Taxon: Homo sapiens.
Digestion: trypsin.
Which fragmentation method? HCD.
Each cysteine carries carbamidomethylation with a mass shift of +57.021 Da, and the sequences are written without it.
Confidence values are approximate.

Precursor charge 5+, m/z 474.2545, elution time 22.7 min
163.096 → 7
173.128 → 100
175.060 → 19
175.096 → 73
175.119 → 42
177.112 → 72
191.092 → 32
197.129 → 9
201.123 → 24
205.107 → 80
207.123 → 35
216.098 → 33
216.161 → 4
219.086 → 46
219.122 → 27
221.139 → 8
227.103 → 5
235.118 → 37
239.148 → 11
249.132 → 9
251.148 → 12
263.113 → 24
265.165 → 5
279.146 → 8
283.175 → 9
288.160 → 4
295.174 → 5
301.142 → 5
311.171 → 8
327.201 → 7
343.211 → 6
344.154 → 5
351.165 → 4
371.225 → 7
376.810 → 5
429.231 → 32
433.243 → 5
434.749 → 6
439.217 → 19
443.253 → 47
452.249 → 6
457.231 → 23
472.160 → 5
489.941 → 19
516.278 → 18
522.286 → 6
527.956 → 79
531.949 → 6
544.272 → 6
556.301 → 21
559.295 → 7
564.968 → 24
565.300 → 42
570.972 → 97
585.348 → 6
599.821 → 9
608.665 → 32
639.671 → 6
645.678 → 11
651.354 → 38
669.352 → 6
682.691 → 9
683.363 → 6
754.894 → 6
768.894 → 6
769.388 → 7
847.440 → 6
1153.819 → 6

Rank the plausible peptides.
SLSQQIENIRSPEGSRKNPAR
Est. probability: 0.99

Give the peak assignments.
173.128,a2
175.119,y1
201.123,b2
288.160,b3
343.211,y3
344.154,internal-SQQ
371.225,y6(2+)
443.253,y8(2+)
452.249,y12(3+)
489.941,y13(3+)
516.278,a5
527.956,y14(3+)
544.272,b5
556.301,y10(2+)
570.972,y15(3+)
585.348,y5
599.821,y11(2+)
608.665,y16(3+)
651.354,y17(3+)
669.352,y12-17(2+)
847.440,y15-17(2+)

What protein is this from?
Collagen alpha-1(I) chain (COL1A1, P02452), residues 1237 to 1257.